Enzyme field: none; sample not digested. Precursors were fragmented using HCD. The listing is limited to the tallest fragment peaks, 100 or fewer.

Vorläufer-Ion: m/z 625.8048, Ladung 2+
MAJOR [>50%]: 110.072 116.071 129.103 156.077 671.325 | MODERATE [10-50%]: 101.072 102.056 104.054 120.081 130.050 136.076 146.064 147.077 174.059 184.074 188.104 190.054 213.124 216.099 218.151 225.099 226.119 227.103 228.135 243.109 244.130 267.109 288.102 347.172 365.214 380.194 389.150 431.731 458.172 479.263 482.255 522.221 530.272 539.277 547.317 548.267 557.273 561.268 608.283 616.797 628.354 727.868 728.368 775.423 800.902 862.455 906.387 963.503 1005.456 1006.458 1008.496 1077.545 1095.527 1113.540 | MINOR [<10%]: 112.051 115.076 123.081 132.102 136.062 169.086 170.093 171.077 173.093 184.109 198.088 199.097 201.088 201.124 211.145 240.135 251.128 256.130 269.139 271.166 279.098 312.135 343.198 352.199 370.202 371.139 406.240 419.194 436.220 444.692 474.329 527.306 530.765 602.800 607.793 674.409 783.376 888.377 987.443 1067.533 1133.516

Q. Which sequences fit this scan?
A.
1. [Acetyl]-MNTSFTRKSH: almost certain, 99%

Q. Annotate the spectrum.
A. {"y1": 156.077, "immonium H": 110.072, "y7": 862.455, "y9^2": 539.277, "p-H2O^2": 616.797, "b1": 174.059, "y2": 243.109, "a1": 146.064, "y6": 775.423, "b9": 1095.527, "b2": 288.102, "y8": 963.503, "b8": 1008.496, "y5": 628.354, "y7^2": 431.731, "y8^2": 482.255, "immonium F": 120.081, "immonium M": 104.054, "y2-H2O": 225.099, "b4-H2O": 458.172, "y9-H2O^2": 530.272, "y9": 1077.545, "b9^2": 548.267, "b3": 389.150, "b3-H2O": 371.139, "y4": 527.306, "a9": 1067.533, "y9-NH3^2": 530.765}

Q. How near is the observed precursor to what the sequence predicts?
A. The calculated m/z comes out at 625.8010, for an error of +6.1 ppm.

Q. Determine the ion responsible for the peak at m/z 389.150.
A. m/z 389.150 corresponds to b3, i.e. the first 3 residues (MNT), charge 1+.

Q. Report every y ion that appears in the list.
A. y1, y2, y4, y5, y6, y7, y8 and y9.